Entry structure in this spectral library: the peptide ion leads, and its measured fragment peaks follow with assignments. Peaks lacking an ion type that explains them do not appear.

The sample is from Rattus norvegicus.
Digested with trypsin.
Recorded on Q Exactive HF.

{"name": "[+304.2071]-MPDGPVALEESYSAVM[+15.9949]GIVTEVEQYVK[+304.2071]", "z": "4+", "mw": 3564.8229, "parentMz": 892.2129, "masses": [136.076, 157.134, 185.129, 201.123, 231.098, 240.098, 243.134, 258.108, 259.093, 305.215, 314.171, 318.148, 330.166, 372.177, 417.217, 436.255, 451.320, 550.389, 648.336, 705.357, 713.452, 784.400, 802.409, 823.500, 824.485, 841.511, 873.480, 883.466, 901.478, 954.505, 970.556, 972.515, 1069.623, 1085.599, 1198.666, 1214.641, 1299.713, 1343.684, 1398.782, 1430.718, 1568.887, 1575.770, 1680.810, 1733.836, 1850.915], "heights": [19, 4, 4, 3, 4, 4, 7, 4, 5, 4, 5, 9, 4, 4, 5, 29, 71, 64, 15, 43, 41, 5, 21, 6, 8, 16, 17, 6, 76, 6, 22, 100, 11, 46, 6, 26, 15, 13, 13, 8, 4, 8, 5, 7, 4], "ion": ["immonium Y", "internal AL-CO", "internal AL", "internal VT", "internal TE", "internal EQ-H2O", "internal LE", "internal EQ", "internal EE", "cleaved tag", "internal ALE", "internal AVM[+15.9949]", "internal VTE", "internal LEE", "internal VM[+15.9949]GI", "b1", "y1", "y2", "b3", "b4", "y3", "b5-H2O", "b5", "y4-H2O", "y4-NH3", "y4", "a6", "b6-H2O", "b6", "b7-H2O", "y5", "b7", "y6", "b8", "y7", "b9", "y8", "b10", "y9", "b11", "y11", "b12-H2O", "b13", "b14-H2O", "b15"]}
Reliability: confident

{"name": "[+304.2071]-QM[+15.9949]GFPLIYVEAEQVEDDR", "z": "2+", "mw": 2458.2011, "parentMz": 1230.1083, "masses": [120.081, 136.076, 175.119, 290.146, 305.215, 405.173, 405.278, 433.273, 516.311, 534.216, 573.332, 580.309, 633.284, 637.330, 720.400, 756.403, 761.342, 784.398, 890.388, 930.536, 961.422, 994.536, 1043.622, 1090.465, 1107.624, 1206.690, 1305.756, 1352.597, 1434.800, 1465.682, 1578.766, 1675.818, 1822.886, 1879.908, 1962.944, 2459.199], "heights": [3, 4, 17, 22, 7, 4, 7, 21, 4, 3, 7, 4, 3, 5, 22, 11, 9, 22, 4, 8, 14, 7, 9, 9, 8, 4, 3, 25, 3, 10, 3, 52, 4, 11, 9, 100], "ion": ["immonium F", "immonium Y", "y1", "y2", "cleaved tag", "y3", "a1", "b1", "b2-CH4SO", "y4", "b3-CH4SO", "b2", "y5", "b3", "b4-CH4SO", "a4", "y6", "b4", "y7", "b6-CH4SO", "y8", "b6", "b7-CH4SO", "y9", "b7", "b8-CH4SO", "b9-CH4SO", "y11", "b10-CH4SO", "y12", "y13", "y14", "y15", "y16", "y17-CH4SO", "prec"]}
Reliability: confident

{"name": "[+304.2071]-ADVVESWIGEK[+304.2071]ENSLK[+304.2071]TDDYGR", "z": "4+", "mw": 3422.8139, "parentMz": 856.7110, "masses": [136.076, 159.092, 175.119, 305.215, 348.257, 376.252, 395.204, 491.279, 510.231, 590.348, 689.416, 726.307, 818.459, 887.481, 905.493, 1073.568, 1204.657, 1472.769, 2220.179, 2333.262, 2519.346, 2606.375, 2735.417, 2914.608, 2933.556, 3029.630, 3423.823], "heights": [2, 7, 3, 3, 3, 3, 13, 5, 6, 6, 6, 2, 6, 4, 6, 2, 3, 3, 16, 9, 4, 7, 5, 3, 3, 8, 100], "ion": ["immonium Y", "immonium W", "y1", "cleaved tag", "a1", "b1", "y3", "b2", "y4", "b3", "b4", "y6", "b5", "b6-H2O", "b6", "b7-H2O", "b8", "y10", "y14", "y15", "y16", "y17", "y18", "b18", "y20", "b19", "prec"]}
Reliability: confident